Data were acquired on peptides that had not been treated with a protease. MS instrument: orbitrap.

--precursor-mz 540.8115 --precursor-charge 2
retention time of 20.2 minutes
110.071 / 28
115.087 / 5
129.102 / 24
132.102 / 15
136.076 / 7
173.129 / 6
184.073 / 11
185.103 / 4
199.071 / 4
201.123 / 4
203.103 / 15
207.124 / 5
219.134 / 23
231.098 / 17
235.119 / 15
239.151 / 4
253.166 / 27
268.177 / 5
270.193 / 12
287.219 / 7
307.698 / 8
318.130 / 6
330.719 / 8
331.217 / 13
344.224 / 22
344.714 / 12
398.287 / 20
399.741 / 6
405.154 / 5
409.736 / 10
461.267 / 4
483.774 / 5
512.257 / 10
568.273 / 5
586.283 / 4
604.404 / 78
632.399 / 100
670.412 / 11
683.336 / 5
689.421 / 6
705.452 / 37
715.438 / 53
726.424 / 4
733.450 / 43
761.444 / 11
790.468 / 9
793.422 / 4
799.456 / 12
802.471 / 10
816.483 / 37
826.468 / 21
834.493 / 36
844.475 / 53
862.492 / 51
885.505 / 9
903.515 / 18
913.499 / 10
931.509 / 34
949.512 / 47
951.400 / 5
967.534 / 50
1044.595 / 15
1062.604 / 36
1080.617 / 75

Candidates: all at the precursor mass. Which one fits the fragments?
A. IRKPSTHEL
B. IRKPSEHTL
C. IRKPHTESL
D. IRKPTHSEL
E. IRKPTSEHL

The answer is C, IRKPHTESL.

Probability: 99%
Peak identities: {"H immonium": 110.071, "y1": 132.102, "y2-H2O": 201.123, "TE-CO internal": 203.103, "PH-CO internal": 207.124, "y2": 219.134, "TE internal": 231.098, "PH internal": 235.119, "b2-NH3": 253.166, "b2": 270.193, "b5-H2O(2+)": 307.698, "TES internal": 318.130, "b3": 398.287, "y5-H2O": 568.273, "y5": 586.283, "a5": 604.404, "b5": 632.399, "y6": 683.336, "a6": 705.452, "b6-H2O": 715.438, "b6": 733.450, "y7-H2O": 793.422, "a7": 834.493, "b7-H2O": 844.475, "b7": 862.492, "b8-H2O": 931.509, "y8": 967.534, "prec": 1080.617}